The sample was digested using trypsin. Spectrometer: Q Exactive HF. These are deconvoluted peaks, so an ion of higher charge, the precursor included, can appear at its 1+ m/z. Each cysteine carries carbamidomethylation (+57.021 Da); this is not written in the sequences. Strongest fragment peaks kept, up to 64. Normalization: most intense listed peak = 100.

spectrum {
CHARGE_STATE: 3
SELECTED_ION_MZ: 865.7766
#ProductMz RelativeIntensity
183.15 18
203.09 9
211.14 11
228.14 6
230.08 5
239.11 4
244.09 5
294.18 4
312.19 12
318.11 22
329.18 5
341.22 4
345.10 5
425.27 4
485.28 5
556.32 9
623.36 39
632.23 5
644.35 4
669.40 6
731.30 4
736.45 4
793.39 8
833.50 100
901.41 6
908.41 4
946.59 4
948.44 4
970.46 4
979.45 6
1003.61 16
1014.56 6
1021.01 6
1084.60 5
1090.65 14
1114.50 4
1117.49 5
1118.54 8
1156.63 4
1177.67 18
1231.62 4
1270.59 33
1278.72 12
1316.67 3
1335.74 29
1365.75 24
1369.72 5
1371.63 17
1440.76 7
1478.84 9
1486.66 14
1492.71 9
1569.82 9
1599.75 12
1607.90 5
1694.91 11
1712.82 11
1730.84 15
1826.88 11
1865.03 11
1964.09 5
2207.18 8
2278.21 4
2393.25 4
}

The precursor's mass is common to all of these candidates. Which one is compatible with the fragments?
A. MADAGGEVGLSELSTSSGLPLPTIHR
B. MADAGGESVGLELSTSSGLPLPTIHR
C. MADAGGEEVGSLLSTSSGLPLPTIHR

A; MADAGGEVGLSELSTSSGLPLPTIHR. The b and y ion matches total 25 for A, 21 for B and 20 for C.

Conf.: near certain, 99%
Annotated peaks:
mz,ion
183.15,internal LP-CO
203.09,b_2
211.14,internal LP
244.09,internal DAG
312.19,y_5 2+
318.11,b_3
425.27,y_3
623.36,y_5
632.23,b_7
731.30,b_8
736.45,y_6
833.50,y_7
901.41,b_10
946.59,y_8
1003.61,y_9
1090.65,y_10
1117.49,b_12
1177.67,y_11
1278.72,y_12
1365.75,y_13
1478.84,y_14
1607.90,y_15
1694.91,y_16
1865.03,y_18
1964.09,y_19
2207.18,y_22
2278.21,y_23
2393.25,y_24